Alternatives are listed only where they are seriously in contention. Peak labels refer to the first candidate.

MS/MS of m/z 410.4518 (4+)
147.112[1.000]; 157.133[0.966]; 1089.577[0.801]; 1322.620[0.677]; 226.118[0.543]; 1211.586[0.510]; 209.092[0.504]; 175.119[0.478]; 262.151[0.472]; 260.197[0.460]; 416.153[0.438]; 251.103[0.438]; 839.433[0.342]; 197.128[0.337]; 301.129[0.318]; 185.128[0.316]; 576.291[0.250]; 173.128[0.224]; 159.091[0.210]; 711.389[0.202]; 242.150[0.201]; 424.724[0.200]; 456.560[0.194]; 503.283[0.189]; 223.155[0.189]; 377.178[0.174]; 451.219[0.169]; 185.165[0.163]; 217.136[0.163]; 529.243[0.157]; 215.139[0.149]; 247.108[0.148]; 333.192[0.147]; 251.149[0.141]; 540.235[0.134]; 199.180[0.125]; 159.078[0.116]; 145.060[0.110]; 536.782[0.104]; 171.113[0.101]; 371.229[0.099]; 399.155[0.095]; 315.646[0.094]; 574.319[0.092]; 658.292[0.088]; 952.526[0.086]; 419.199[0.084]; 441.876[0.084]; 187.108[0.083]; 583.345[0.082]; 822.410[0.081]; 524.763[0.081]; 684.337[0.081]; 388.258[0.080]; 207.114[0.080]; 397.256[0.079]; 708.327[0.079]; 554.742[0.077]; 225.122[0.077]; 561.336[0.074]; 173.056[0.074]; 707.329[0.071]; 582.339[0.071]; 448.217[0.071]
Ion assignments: 145.060 [a2]; 147.112 [y1]; 173.056 [b2]; 260.197 [y2]; 397.256 [y3]; 416.153 [int(DYH)]; 456.560 [y11+++]; 529.243 [int(DYHI)]; 536.782 [y9-NH3++]; 582.339 [y5]; 684.337 [y11++]; 822.410 [y7-NH3]; 839.433 [y7]; 952.526 [y8]; 1089.577 [y9]
Ranked matches:
1. DGVDYHIEQANHLK: confident
Calculated monoisotopic mass: 1637.7798 Da
Mass error: -1.0 ppm
Explained intensity: 28%
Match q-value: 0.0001
Source protein: Replication factor C subunit 3 (rfc-3, Q18547)
Residues: 17-30
Order not fixed by the main ion series: D1-G2, D4-Y5, E8-Q9, A10-N11

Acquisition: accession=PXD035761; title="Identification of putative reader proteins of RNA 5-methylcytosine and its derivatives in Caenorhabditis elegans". The sample is from Caenorhabditis elegans. Experimental condition: material: whole worm lysate, RNA bait pulldown; time: gravid adult; medium: NGM plates with E. coli HB101. Protein digestion was performed with trypsin. For these measurements the instrument was Q Exactive. Charge deconvolution was applied to those fragments whose charge was readable.